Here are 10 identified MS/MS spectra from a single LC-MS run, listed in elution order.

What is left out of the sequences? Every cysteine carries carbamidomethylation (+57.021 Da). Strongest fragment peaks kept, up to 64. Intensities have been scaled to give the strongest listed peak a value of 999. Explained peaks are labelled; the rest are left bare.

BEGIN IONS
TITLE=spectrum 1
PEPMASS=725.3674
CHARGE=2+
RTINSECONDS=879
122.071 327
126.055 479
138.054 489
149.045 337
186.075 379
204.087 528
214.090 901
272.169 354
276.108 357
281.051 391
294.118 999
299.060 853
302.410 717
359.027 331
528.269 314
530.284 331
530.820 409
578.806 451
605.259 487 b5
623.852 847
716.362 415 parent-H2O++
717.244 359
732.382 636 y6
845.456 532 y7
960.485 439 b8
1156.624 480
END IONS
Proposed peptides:
1. LESM[Oxidation]QLELDSLR (confidence 0.90)
Molecular formula: C60H104N16O23S; Bonds covered: 3 of 11

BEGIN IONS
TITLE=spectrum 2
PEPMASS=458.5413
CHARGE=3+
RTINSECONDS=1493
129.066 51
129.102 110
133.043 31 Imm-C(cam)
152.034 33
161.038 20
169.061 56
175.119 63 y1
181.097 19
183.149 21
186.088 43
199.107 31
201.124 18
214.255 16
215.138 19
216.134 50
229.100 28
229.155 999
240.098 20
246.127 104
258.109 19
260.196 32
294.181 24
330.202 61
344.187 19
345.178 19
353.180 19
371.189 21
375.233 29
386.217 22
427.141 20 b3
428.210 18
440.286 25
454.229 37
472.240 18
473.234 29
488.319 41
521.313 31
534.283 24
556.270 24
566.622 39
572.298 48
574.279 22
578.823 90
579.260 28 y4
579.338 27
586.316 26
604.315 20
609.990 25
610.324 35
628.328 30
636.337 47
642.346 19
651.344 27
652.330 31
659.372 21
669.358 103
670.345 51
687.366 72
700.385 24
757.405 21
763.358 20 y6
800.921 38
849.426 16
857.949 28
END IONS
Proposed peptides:
1. HCEIAPSPCFR (confidence 0.90)
Molecular formula: C58H88N18O17S2; Bonds covered: 4 of 10

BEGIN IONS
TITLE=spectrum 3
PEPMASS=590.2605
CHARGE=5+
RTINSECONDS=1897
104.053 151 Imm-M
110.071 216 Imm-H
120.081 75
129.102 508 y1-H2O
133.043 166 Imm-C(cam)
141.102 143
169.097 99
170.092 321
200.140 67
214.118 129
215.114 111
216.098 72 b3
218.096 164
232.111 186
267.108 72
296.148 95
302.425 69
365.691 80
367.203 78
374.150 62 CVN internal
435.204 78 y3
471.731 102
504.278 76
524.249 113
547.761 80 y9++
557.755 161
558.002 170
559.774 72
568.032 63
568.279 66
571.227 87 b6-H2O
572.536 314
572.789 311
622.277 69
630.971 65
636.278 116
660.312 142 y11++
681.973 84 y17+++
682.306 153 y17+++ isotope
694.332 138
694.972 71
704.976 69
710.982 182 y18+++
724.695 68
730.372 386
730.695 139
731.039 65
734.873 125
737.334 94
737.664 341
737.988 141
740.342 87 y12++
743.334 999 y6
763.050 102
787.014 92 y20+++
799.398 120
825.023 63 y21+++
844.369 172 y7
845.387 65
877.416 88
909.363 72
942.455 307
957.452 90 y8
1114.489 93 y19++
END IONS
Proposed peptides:
1. GGTCVNMPSGPHCLCPQHLTGNHCQK (confidence 0.99)
Molecular formula: C118H187N41O38S5; Bonds covered: 13 of 25

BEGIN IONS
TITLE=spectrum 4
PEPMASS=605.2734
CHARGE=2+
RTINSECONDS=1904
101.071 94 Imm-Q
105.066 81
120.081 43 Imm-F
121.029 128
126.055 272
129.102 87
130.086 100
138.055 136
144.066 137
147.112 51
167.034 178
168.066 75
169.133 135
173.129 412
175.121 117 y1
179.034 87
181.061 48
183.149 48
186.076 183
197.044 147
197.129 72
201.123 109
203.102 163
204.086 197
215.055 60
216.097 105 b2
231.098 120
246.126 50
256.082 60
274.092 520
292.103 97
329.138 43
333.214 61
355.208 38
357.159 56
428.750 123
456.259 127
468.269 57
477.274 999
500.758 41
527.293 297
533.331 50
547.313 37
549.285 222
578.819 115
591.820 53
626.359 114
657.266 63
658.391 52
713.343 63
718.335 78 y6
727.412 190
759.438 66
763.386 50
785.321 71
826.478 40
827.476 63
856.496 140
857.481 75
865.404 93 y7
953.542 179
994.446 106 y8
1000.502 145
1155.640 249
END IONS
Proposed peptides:
1. SQEFLEDADR (confidence 0.90)
Molecular formula: C50H76N14O21; Bonds covered: 4 of 9

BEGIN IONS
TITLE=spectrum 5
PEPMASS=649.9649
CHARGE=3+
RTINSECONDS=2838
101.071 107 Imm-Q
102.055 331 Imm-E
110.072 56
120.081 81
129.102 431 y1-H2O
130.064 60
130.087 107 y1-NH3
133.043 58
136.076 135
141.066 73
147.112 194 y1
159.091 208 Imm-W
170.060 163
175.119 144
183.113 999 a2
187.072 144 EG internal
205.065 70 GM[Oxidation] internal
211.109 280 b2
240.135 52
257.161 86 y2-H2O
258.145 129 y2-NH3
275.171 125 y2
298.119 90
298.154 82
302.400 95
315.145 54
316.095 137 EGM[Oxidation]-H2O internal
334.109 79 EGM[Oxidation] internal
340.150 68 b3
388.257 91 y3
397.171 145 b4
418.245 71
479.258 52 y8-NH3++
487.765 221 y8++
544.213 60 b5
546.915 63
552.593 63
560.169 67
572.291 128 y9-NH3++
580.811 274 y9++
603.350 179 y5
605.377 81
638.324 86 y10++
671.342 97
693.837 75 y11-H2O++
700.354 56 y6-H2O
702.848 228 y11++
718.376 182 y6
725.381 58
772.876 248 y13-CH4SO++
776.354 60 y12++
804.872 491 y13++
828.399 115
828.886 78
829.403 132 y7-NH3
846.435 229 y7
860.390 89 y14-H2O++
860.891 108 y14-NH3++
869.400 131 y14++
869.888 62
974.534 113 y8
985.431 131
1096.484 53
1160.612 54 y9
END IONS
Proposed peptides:
1. [Gln->pyro-Glu]-QVEGM[Oxidation]EDWKQDSQLQK (confidence 0.99)
Molecular formula: C82H126N22O31S; Bonds covered: 13 of 15

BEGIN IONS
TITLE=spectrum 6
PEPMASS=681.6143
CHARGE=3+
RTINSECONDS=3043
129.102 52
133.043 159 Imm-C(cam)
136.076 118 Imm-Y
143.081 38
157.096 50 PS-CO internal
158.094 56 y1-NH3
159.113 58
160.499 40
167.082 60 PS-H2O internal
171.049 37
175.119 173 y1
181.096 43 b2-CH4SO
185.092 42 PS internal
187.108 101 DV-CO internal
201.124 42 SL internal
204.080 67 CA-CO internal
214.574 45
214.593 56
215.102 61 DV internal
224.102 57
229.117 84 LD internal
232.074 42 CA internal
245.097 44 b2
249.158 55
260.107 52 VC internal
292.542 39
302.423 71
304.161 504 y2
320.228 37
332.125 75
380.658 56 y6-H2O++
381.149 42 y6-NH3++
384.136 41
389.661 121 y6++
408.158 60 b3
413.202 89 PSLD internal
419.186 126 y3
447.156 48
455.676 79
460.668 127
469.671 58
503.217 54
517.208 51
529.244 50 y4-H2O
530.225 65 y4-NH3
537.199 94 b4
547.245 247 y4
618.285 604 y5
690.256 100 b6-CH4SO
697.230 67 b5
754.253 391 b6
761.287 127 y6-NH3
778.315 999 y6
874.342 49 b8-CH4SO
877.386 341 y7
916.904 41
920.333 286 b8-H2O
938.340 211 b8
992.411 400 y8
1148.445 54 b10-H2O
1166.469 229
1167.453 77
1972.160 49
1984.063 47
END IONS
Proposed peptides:
1. M[Oxidation]PYECGPSLDVCAQDER (confidence 0.99)
Molecular formula: C82H127N23O32S3; Bonds covered: 14 of 16

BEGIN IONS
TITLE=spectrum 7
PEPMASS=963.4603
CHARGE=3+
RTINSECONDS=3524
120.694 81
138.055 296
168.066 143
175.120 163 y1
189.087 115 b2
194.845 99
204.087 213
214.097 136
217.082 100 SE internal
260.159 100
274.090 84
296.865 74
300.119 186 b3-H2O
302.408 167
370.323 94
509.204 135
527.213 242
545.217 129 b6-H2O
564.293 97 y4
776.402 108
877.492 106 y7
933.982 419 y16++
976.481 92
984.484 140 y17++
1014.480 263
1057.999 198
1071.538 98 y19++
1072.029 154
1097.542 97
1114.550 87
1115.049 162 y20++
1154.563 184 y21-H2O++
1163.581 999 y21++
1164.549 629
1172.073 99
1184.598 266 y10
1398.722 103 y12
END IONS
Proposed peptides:
1. TSESGTPSSSTPQENTISGYSLLTCKR (confidence 0.90)
Molecular formula: C118H194N34O48S; Bonds covered: 11 of 26

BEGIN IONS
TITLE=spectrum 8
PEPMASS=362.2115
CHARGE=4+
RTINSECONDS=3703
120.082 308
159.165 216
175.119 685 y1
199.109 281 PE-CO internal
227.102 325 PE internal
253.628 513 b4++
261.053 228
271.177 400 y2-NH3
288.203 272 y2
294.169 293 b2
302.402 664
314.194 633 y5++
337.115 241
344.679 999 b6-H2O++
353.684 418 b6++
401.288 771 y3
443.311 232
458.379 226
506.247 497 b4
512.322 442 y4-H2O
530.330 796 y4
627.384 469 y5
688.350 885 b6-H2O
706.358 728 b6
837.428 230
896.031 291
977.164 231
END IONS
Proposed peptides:
1. RHPDLSIPELLR (confidence 0.99)
Molecular formula: C64H108N20O18; Bonds covered: 8 of 11

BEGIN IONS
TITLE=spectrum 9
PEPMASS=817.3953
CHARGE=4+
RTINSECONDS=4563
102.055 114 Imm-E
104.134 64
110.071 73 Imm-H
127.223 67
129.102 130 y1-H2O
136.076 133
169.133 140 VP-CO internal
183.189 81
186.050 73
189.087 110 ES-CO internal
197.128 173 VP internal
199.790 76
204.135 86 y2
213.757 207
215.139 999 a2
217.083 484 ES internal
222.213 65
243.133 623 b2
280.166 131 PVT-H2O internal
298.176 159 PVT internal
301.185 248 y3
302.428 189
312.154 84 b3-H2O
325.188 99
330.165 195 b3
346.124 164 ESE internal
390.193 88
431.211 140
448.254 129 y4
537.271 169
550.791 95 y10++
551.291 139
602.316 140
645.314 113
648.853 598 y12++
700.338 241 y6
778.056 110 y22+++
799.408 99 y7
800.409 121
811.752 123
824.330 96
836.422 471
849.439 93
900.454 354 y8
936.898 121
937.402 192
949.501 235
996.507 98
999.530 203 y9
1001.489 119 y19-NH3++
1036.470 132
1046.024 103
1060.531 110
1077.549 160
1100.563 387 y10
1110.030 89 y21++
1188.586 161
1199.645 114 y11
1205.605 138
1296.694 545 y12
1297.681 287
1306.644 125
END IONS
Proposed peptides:
1. LESEETM[Oxidation]VLEAHDAQGDVPVTVTVHDFPGK (confidence 0.90)
Molecular formula: C141H220N36O51S; Bonds covered: 14 of 29

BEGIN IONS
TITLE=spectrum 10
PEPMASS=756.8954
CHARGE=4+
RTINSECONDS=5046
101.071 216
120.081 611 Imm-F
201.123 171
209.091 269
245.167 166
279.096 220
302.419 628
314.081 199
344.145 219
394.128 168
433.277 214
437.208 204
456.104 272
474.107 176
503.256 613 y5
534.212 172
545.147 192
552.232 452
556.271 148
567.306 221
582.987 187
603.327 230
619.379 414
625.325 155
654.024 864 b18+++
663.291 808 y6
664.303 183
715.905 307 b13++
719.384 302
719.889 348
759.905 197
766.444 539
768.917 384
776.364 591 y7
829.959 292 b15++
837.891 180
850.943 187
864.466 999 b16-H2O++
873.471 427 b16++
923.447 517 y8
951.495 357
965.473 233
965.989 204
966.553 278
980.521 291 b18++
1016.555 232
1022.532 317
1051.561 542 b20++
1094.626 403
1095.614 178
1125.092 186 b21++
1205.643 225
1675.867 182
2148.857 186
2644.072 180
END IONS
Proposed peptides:
1. RLEKEVGTPHGIILDSVDAAFICPGSSR (confidence 0.90)
Molecular formula: C131H214N38O42S; Bonds covered: 8 of 27

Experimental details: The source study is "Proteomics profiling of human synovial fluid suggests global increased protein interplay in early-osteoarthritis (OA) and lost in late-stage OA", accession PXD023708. Sample from Homo sapiens. Sample details: material: synovial fluid; clinical group: knee osteoarthritis. Proteins were proteolysed with trypsin. Run on Q Exactive HF-X, fragmented with HCD.